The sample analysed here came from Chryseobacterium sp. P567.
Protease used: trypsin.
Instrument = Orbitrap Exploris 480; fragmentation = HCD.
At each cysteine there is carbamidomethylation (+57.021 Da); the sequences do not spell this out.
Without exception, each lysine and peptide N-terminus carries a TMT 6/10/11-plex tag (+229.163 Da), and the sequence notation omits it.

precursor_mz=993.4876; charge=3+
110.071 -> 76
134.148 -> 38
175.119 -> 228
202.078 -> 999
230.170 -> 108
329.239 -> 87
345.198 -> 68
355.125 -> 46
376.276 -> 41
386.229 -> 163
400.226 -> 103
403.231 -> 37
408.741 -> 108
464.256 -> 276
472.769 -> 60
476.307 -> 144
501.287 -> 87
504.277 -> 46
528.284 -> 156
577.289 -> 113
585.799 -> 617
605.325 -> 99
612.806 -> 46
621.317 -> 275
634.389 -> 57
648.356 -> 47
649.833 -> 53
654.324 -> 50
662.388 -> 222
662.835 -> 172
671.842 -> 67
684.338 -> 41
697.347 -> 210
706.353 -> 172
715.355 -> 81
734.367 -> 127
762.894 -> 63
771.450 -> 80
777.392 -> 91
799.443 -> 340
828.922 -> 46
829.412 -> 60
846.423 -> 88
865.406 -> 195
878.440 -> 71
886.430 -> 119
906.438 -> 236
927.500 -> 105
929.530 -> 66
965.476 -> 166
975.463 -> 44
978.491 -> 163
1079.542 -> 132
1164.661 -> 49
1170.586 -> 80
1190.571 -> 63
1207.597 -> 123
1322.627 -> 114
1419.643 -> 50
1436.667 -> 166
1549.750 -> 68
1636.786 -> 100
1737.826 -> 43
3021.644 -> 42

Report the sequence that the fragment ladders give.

The precursor at m/z 993.4876, charge 3+, has a neutral mass of 2977.441 Da.

Beginning at water plus a proton (19.018), read the y ions from the C-terminus:
y1 175.119: +156.101 = R
y3 403.231: +228.112 = a gap that could be D + L/I, or E + V, or M + P
y4 504.277: +101.046 = T
y5 605.325: +101.048 = T
y6 734.367: +129.042 = E
y7 865.406: +131.039 = M
y8 978.491: +113.085 = L/I
y9 1079.542: +101.051 = T
y10 1207.597: +128.055 = Q
y11 1322.627: +115.030 = D
y12 1436.667: +114.040 = N
y13 1549.750: +113.083 = L/I
y14 1636.786: +87.036 = S
y15 1737.826: +101.040 = T
Final y -> MH+: 1240.62 = an unread stretch

b series, read from the N-terminus, beginning at a proton (1.007):
b1 329.239: +328.232 = V with the terminal +229.16
b2 476.307: +147.068 = F
b3 662.388: +186.081 = W
b4 799.443: +137.055 = H
b5 927.500: +128.057 = Q
b7 1170.586: +243.086 = a gap that could be D + Q, or E + N, or G + W

From b 1170.586, y 1737.826 and the neutral mass: 71.04 = A

These singly charged ions give only part of the sequence: VFWHQ(243.086 Da)ATSLNDQTLMETT(228.112 Da)R. Any L could be I.

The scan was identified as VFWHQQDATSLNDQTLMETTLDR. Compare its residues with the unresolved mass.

243.086 Da is QD, whose residues add up to 243.086.
228.112 Da is LD, whose residues add up to 228.111.
The whole peptide comes to 2977.444 Da, against 2977.441 measured.

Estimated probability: 99%
Peak labels: imm H at 110.071, y1+ at 175.119, tag ion at 230.170, b1+ at 329.239, b4++ at 400.226, y3+ at 403.231, b5++ at 464.256, b2+ at 476.307, y4+ at 504.277, b6++ at 528.284, b7-NH3++ at 577.289, b7++ at 585.799, y5+ at 605.325, b8-NH3++ at 612.806, b8++ at 621.317, a3+ at 634.389, b3+ at 662.388, b9-H2O++ at 662.835, b9++ at 671.842, b10-H2O++ at 706.353, b10++ at 715.355, y6+ at 734.367, b11-H2O++ at 762.894, a4+ at 771.450, b4+ at 799.443, b12++ at 828.922, y7+ at 865.406, b13++ at 886.430, b5+ at 927.500, y8+ at 978.491, y9+ at 1079.542, b7+ at 1170.586, y10-NH3+ at 1190.571, y10+ at 1207.597, y11+ at 1322.627, y12-NH3+ at 1419.643, y12+ at 1436.667, y13+ at 1549.750, y14+ at 1636.786, y15+ at 1737.826